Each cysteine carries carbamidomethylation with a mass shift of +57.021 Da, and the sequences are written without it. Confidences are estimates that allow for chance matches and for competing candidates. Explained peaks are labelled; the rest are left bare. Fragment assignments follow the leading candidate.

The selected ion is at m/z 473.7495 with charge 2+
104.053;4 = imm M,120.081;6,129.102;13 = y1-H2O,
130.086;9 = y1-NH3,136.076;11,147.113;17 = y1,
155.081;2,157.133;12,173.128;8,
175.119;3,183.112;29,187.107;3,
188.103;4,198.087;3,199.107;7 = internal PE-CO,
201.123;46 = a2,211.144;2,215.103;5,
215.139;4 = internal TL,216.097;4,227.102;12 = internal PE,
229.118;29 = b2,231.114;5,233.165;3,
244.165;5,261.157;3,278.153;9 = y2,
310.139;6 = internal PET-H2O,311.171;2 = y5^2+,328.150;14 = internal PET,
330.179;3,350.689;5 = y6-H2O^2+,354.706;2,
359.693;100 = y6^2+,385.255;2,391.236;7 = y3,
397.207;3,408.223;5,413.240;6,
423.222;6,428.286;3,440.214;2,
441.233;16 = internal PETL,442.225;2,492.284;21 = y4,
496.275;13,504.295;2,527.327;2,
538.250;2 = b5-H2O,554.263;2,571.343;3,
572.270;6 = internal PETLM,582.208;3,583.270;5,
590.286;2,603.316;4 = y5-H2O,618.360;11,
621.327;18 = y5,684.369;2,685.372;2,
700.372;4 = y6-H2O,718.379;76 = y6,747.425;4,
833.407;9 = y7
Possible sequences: {"LDPETLMK": "confident"}
Modifications: none; Calculated mass: 945.4841 Da; Precursor mass error: +0.3 ppm; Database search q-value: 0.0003; Protein: acetyl-CoA carboxytransferase (AXG93_223s1210, A0A176W7B8); Location: 508-515; Organism: Marchantia polymorpha; Neutral mass: 945.484 Da; Order not fixed by the main ion series: none

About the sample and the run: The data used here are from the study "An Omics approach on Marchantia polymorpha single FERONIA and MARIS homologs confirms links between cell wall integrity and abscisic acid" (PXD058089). The sample was taken from Marchantia polymorpha. Experimental condition: run type: fraction series; material: thallus with rhizoids; pooled conditions: Tak-1, Tak-2, Mpfer-1, Mpmri-1; extract: strong cation exchange fractionation; fraction: SCX fraction 5. The protease used was trypsin. Instrument and fragmentation method: Q Exactive Plus, HCD.